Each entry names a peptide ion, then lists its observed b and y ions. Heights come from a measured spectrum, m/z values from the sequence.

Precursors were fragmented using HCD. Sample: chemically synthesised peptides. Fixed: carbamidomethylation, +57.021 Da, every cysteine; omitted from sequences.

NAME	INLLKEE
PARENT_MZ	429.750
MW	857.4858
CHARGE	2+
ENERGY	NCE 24
 mass/charge    Rel. Int.        label
     148.060        0.050           y1
     228.134        0.400           b2
     277.103        0.010           y2
     316.187        0.070       y5(2+)
     341.218        0.110           b3
     373.208        0.020       y6(2+)
     405.198        0.280           y3
     518.282        0.420           y4
     631.366        1.000           y5
     711.440        0.020           b6
     745.409        0.420           y6

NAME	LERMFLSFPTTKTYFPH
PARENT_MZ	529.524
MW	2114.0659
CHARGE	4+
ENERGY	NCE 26
 mass/charge    Rel. Int.        label
     156.077        0.060           y1
     253.130        0.110           y2
     339.176        0.040       b5(2+)
     364.522        0.240       y9(3+)
     395.718        0.040       b6(2+)
     399.235        0.020           b3
     400.198        0.020           y3
     413.545        0.050      y10(3+)
     439.234        0.050       b7(2+)
     447.229        0.030       y7(2+)
     480.250        0.010      y12(3+)
     497.753        0.050       y8(2+)
     512.768        0.020       b8(2+)
     530.276        0.060           b4
     546.280        1.000       y9(2+)
     563.261        0.010           y4
     619.814        0.140      y10(2+)
     624.987        0.040      y15(3+)
     662.342        0.020      b11(2+)
     663.330        0.310      y11(2+)
     668.001        0.090      y16(3+)
     677.344        0.210           b5
     719.872        0.060      y12(2+)
     790.428        0.060           b6
     792.404        0.020           y6
     793.406        0.010      y13(2+)
     877.460        0.110           b7
     893.452        0.040           y7
     994.499        0.020           y8
    1024.528        0.040           b8
    1091.552        0.020           y9

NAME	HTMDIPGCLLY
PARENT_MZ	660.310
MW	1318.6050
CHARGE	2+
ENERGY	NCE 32
 mass/charge    Rel. Int.        label
     182.081        0.470           y1
     239.114        0.110           b2
     295.165        0.200           y2
     348.163        0.080       b6(2+)
     456.689        0.050       b8(2+)
     485.181        0.210           b4
     598.265        1.000           b5
     722.354        0.100           y6
     752.340        0.110           b7
     912.370        0.560           b8
    1025.454        0.410           b9

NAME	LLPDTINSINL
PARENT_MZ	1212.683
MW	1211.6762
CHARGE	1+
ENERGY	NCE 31
 mass/charge    Rel. Int.        label
     227.175        0.179           b2
     246.145        0.232           y2
     446.261        0.125           y4
     540.303        0.893           b5
     560.304        0.179           y5
     653.387        0.464           b6
     767.430        0.161           b7
     854.462        0.643           b8
     986.515        1.000           y9

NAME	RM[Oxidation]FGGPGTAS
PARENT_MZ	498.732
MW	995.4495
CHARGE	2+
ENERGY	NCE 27
 mass/charge    Rel. Int.        label
     106.050        0.154           y1
     177.087        0.539           y2
     278.135        0.038           y3
     304.144        0.077           b2
     331.658        0.051       b6(2+)
     360.168        0.244       b7(2+)
     410.692        0.667       b8(2+)
     432.209        0.167           y5
     446.211        0.103       b9(2+)
     451.212        0.103           b3
     489.230        0.038           y6
     508.234        0.128           b4
     565.255        0.705           b5
     662.308        0.013           b6
     693.320        0.013           y8
     719.329        0.500           b7
     820.377        1.000           b8
     891.414        0.115           b9

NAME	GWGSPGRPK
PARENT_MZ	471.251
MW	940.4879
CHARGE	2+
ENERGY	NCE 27
 mass/charge    Rel. Int.        label
     244.108        0.610           b2
     244.166        0.040           y2
     277.674        0.100       y5(2+)
     301.130        0.130           b3
     321.190        0.050       y6(2+)
     349.701        0.100       y7(2+)
     388.162        0.140           b4
     442.741        0.060       y8(2+)
     457.288        0.040           y4
     554.341        0.830           y5
     641.373        0.160           y6
     698.394        1.000           y7

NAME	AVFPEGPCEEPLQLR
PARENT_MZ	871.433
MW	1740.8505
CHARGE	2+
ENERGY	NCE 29
 mass/charge    Rel. Int.        label
     171.113        0.110           b2
     175.119        0.050           y1
     288.203        0.050           y2
     318.181        0.040           b3
     416.262        0.030           y3
     571.287        0.120       y9(2+)
     599.798        0.110      y10(2+)
     601.298        0.020           b6
     626.398        0.290           y5
     664.319        0.030      y11(2+)
     712.846        1.000      y12(2+)
     755.441        0.130           y6
     786.380        0.420      y13(2+)
     884.484        0.080           y7
    1044.514        0.050           y8
    1141.567        0.240           y9
    1198.589        0.360          y10
    1327.631        0.120          y11
    1424.684        0.330          y12
    1571.752        0.020          y13

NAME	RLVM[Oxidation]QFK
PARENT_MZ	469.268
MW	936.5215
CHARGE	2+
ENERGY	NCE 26
 mass/charge    Rel. Int.        label
     147.113        0.790           y1
     258.652        0.190       b4(2+)
     270.192        0.060           b2
     294.181        0.500           y2
     322.681        0.260       b5(2+)
     369.261        0.280           b3
     396.215        0.070       b6(2+)
     422.240        0.070           y3
     516.296        0.500           b4
     569.275        0.070           y4
     644.355        1.000           b5
     668.344        0.050           y5
     781.428        0.080           y6
     791.423        0.690           b6

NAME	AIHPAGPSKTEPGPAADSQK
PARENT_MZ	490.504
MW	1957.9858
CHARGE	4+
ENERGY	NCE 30
 mass/charge    Rel. Int.        label
     147.113        0.050           y1
     274.637        0.010       y5(2+)
     275.171        0.020           y2
     322.187        0.550           b3
     358.682        0.600       y7(2+)
     362.203        0.180           y3
     396.212        0.010      b12(3+)
     415.219        0.020      b13(3+)
     419.240        0.010           b4
     435.719        0.050       y9(2+)
     447.570        0.040      b14(3+)
     471.572        0.010      y14(3+)
     477.230        0.250           y4
     480.767        0.010      b10(2+)
     545.288        0.260      b11(2+)
     546.609        0.040      y17(3+)
     547.299        0.130           b6
     548.267        0.600           y5
     619.305        0.560           y6
     622.325        1.000      b13(2+)
     658.328        0.020      y13(2+)
     706.370        0.110      b15(2+)
     716.357        0.240           y7
     731.383        0.040           b8
     735.365        0.020      y15(2+)
     773.379        0.060           y8
     870.432        0.040           y9

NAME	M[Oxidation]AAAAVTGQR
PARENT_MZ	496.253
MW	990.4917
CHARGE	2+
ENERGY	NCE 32
 mass/charge    Rel. Int.        label
     175.119        0.110           y1
     219.080        0.770           b2
     290.117        0.460           b3
     360.199        0.110           y3
     361.154        0.130           b4
     432.191        0.060           b5
     461.247        0.390           y4
     531.260        0.010           b6
     560.315        0.420           y5
     631.352        0.650           y6
     702.389        1.000           y7
     773.426        0.820           y8
     844.464        0.210           y9

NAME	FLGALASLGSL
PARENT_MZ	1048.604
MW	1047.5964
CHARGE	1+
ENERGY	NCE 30
 mass/charge    Rel. Int.        label
     132.102        0.090           y1
     219.134        0.080           y2
     261.160        0.250           b2
     276.155        0.060           y3
     318.181        0.600           b3
     389.218        1.000           b4
     502.302        0.400           b5
     573.340        0.230           b6
     660.372        0.300           b7
     830.477        0.050           b9